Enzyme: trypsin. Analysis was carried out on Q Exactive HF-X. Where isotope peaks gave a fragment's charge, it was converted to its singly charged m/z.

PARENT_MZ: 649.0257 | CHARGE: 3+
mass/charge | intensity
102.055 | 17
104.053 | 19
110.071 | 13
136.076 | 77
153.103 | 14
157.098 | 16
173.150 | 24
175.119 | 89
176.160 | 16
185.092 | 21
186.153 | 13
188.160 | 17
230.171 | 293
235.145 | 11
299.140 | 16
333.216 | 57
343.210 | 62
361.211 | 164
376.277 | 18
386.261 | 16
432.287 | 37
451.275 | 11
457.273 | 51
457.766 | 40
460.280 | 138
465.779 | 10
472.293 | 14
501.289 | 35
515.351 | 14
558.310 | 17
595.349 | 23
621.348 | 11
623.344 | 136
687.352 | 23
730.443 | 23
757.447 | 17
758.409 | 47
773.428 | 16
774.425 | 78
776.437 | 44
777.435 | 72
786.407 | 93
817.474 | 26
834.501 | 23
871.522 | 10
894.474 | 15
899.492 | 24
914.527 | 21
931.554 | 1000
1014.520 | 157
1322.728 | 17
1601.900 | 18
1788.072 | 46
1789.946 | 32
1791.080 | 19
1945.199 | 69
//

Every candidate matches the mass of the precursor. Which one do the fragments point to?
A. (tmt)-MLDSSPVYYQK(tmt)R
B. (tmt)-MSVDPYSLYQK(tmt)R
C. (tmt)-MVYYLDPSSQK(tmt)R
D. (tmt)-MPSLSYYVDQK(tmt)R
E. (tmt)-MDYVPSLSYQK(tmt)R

C
Matched fragment ions of the b and y series: 2 for A, 2 for B, 10 for C, 2 for D and 2 for E.

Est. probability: 99%
Peak assignments: 104.053 is imm(M), 136.076 is imm(Y), 157.098 is int. PS-CO, 175.119 is y1, 185.092 is int. PS, 230.171 is cleaved tag, 333.216 is a1, 361.211 is b1, 432.287 is a2, 457.273 is y6-H2O^2+, 457.766 is y6-NH3^2+, 460.280 is b2, 515.351 is y2-NH3, 595.349 is a3, 623.344 is b3, 730.443 is y4-NH3, 757.447 is int. PSSQK(tmt), 758.409 is a4, 786.407 is b4, 817.474 is y5-NH3, 834.501 is y5, 899.492 is b5, 914.527 is y6-NH3, 931.554 is y6, 1014.520 is b6, 1322.728 is y9